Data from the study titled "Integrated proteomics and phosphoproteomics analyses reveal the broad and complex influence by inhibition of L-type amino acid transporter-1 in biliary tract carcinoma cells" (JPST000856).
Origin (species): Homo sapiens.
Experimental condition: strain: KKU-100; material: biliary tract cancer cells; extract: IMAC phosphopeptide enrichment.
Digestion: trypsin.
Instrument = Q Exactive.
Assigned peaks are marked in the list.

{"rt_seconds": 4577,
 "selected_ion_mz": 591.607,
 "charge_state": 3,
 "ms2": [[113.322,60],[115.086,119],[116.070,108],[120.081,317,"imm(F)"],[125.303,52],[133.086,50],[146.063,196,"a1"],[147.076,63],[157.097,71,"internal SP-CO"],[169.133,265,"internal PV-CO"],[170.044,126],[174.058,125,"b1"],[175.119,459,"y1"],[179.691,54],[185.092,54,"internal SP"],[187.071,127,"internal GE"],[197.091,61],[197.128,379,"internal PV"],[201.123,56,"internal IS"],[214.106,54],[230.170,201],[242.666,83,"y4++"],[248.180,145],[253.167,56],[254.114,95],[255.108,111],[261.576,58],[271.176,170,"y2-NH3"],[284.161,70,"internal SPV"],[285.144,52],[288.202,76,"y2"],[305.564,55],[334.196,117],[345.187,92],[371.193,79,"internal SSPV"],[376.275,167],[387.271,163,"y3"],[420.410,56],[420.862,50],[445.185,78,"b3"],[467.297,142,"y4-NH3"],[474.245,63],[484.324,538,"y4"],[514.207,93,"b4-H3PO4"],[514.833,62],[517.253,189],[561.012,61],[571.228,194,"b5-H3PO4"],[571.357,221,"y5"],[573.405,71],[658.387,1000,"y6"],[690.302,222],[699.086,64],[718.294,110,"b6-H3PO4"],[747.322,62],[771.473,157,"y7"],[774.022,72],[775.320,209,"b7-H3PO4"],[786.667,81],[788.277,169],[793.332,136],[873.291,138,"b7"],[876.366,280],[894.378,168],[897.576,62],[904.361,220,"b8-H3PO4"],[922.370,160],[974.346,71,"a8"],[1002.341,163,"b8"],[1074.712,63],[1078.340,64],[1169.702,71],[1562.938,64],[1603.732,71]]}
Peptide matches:
- [Acetyl]-MDRS[Phospho]GFGEISSPVIR (confidence 99%)
PTMs: acetylation on the N-terminus and phosphorylation on S4
Calculated mass: 1771.7964 Da
Intensity explained: 59%
Cleavages seen: 10 of 14
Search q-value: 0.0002
Order taken from the database: D2-R3, S4-G7